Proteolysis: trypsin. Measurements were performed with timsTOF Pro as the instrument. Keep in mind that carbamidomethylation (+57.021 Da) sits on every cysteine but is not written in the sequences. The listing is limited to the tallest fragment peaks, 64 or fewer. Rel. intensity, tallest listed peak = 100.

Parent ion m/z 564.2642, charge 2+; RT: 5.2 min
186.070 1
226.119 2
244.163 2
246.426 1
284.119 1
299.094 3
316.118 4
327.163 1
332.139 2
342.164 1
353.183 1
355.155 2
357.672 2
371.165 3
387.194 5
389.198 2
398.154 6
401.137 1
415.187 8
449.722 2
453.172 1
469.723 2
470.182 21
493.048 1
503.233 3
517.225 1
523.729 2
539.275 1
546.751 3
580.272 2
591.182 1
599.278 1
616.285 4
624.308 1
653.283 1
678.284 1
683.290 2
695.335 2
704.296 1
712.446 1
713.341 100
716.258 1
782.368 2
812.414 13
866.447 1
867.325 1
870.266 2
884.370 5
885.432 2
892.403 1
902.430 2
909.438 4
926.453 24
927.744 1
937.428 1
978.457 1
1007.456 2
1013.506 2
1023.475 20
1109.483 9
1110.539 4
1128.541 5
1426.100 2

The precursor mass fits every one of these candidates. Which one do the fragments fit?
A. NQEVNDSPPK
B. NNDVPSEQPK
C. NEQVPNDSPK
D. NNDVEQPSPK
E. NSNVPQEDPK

Answer: E
How many b and y ions does each candidate match? 4 for A, 3 for B, 3 for C, 3 for D and 8 for E.

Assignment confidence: very strong
Peak assignments: 713.341 is y6, 926.453 is y8, 470.182 is internal PQED, 812.414 is y7, 415.187 is b4, 387.194 is a4, 884.370 is b8, 616.285 is y5, 909.438 is y8-NH3, 316.118 is b3, 299.094 is b3-NH3, 226.119 is internal PQ, 1013.506 is y9, 695.335 is y6-H2O, 244.163 is y2, 867.325 is b8-NH3, 342.164 is y3-NH3, 599.278 is y5-NH3